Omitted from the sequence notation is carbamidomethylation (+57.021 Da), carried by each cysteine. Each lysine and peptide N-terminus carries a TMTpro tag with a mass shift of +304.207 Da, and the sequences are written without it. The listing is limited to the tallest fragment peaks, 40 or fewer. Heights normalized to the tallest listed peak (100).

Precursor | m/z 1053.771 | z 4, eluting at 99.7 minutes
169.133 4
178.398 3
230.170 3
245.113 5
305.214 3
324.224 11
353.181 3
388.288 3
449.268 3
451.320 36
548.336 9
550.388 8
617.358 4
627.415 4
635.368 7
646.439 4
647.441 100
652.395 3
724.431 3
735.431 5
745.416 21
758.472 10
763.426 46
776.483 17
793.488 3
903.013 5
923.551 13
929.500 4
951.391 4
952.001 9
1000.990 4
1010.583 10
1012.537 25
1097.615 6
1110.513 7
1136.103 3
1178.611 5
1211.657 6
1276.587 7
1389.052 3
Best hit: GSVSQPS[Phospho]T[Phospho]PS[Phospho]PPKPTGIFQTSANSSFEPVK, high, 90%
PTMs: phosphorylation on S7, phosphorylation on T8 and phosphorylation on S10
Elemental formula: C159[13C]21H289N38[15N]6O64P3
Monoisotopic mass: 4211.0452 Da
Matched intensity: 78%
Source protein: Protein transport protein Sec16A (SEC16A, O15027)
Taxon: Homo sapiens
Order taken from the database: G1-S2, P6-A22
What each peak is: 451.320 -> y1 +K, 550.388 -> y2 +V, 647.441 -> y3 +P, 324.224 -> y3++, 776.483 -> y4 +E, 923.551 -> y5 +F, 1010.583 -> y6 +S, 1097.615 -> y7 +S, 1211.657 -> y8 +N, 449.268 -> b2 +GS, 548.336 -> b3 +V, 635.368 -> b4 +S, 763.426 -> b5 +Q, 758.472 -> y4-H2O, 617.358 -> b4-H2O, 745.416 -> b5-H2O, 929.500 -> b7-H3PO4, 1110.513 -> b8-H3PO4, 1000.990 -> b13-H3PO4++, 735.431 -> a5, 627.415 -> int. PPK, 305.214 -> tag ion

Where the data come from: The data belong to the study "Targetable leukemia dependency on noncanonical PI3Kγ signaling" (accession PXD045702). Material from Homo sapiens was analysed. Sample conditions: extract: phosphopeptide enrichment (Fe-NTA). Protein cleavage by trypsin. Recorded with HCD fragmentation (instrument: Orbitrap Fusion Lumos).